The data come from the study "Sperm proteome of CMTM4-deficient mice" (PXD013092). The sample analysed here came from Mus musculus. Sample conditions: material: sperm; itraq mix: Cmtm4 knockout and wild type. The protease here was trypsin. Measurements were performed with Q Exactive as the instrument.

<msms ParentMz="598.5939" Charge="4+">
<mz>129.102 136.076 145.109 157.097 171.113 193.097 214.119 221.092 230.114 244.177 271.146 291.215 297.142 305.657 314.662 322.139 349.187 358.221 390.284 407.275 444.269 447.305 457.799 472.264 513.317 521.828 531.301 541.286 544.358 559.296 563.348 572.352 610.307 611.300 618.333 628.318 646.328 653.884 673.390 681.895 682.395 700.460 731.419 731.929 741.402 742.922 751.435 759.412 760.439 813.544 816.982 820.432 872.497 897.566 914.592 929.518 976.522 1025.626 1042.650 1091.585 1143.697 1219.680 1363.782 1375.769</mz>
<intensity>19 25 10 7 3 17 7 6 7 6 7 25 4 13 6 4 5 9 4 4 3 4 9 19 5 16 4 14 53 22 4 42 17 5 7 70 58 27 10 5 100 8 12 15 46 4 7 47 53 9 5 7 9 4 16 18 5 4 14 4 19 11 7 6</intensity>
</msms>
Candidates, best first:
1) (itraq4)-VNNSSLIGVGYTQTLRPGVK(itraq4): 0.99
Molecular formula: C100[13C]6H179N29[15N]2O31; Bond coverage: 19 of 19; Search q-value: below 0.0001; Organism: Mus musculus; Measured neutral mass: 2390.346 Da; Residues the ladder does not order: none
Fragment assignments:
m/z 291.215: y1
m/z 390.284: y2
m/z 447.305: y3
m/z 544.358: y4
m/z 700.460: y5
m/z 813.544: y6
m/z 407.275: y6++
m/z 914.592: y7
m/z 457.799: y7++
m/z 1042.650: y8
m/z 521.828: y8++
m/z 1143.697: y9
m/z 572.352: y9++
m/z 653.884: y10++
m/z 1363.782: y11
m/z 682.395: y11++
m/z 731.929: y12++
m/z 760.439: y13++
m/z 816.982: y14++
m/z 244.177: b1
m/z 358.221: b2
m/z 472.264: b3
m/z 559.296: b4
m/z 646.328: b5
m/z 759.412: b6
m/z 872.497: b7
m/z 929.518: b8
m/z 897.566: y7-NH3
m/z 1025.626: y8-NH3
m/z 513.317: y8-NH3++
m/z 563.348: y9-H2O++
m/z 673.390: y11-H2O++
m/z 751.435: y13-H2O++
m/z 541.286: b4-H2O
m/z 628.318: b5-H2O
m/z 741.402: b6-H2O
m/z 444.269: a3
m/z 531.301: a4
m/z 618.333: a5
m/z 731.419: a6
m/z 129.102: GV-CO internal
m/z 157.097: GV internal
m/z 171.113: IG internal
m/z 193.097: GY-CO internal
m/z 214.119: GVG internal
m/z 221.092: GY internal
m/z 230.114: TQ internal
m/z 322.139: GYT internal
m/z 136.076: immonium Y
m/z 145.109: intact tag